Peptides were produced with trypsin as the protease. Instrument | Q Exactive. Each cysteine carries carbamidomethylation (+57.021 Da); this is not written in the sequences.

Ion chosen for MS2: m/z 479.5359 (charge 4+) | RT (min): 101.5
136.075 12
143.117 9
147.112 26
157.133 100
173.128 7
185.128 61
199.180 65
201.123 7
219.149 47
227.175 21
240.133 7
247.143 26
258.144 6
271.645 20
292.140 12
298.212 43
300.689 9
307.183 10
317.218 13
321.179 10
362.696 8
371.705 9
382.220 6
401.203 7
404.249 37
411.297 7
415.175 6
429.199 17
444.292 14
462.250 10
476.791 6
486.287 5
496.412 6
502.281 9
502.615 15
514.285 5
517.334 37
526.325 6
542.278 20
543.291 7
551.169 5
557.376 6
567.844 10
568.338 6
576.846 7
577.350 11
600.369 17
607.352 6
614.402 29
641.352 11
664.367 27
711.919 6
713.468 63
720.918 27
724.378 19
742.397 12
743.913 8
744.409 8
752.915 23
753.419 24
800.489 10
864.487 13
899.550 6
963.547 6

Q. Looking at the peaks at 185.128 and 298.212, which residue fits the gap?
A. Subtraction gives 113.084, which matches the residue mass of leucine or isoleucine (L/I) (113.084).

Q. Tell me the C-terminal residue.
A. Lysine (K).

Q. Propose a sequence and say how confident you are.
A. ALLLPGHHLVTVM[+15.9949]LSGIK (confidence 99%)

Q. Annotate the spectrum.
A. 147.11 -> y1, 157.13 -> a2, 173.13 -> VT-CO internal, 185.13 -> b2, 199.18 -> LL-CO internal, 201.12 -> VT internal, 227.18 -> LL internal, 240.13 -> LSG-H2O internal, 258.14 -> LSG internal, 292.14 -> PGH internal, 298.21 -> b3, 317.22 -> y3, 382.22 -> y7++, 404.25 -> y4, 411.30 -> b4, 429.20 -> PGHH internal, 476.79 -> b9++, 502.28 -> y14+++, 502.62 -> y14+++ isotope, 517.33 -> y5, 526.33 -> b10++, 567.84 -> b11-H2O++, 576.85 -> b11++, 600.37 -> y6-CH4SO, 607.35 -> y11++, 641.35 -> PGHHLV internal, 664.37 -> y6, 720.92 -> y14-CH4SO++, 743.91 -> y14-H2O++, 744.41 -> y14-NH3++, 752.92 -> y14++, 753.42 -> y14++ isotope, 800.49 -> y8-CH4SO, 864.49 -> y8, 899.55 -> y9-CH4SO, 963.55 -> y9

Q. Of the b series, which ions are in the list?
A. b2, b3, b4, b9, b10 and b11.

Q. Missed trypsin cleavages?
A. None.

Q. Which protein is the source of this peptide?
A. Staphylococcal nuclease domain-containing protein 1 (Snd1, Q78PY7), residues 210 to 227.

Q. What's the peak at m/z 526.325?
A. Peak m/z 526.325 -> b10++: the first 10 residues (ALLLPGHHLV), charge 2+.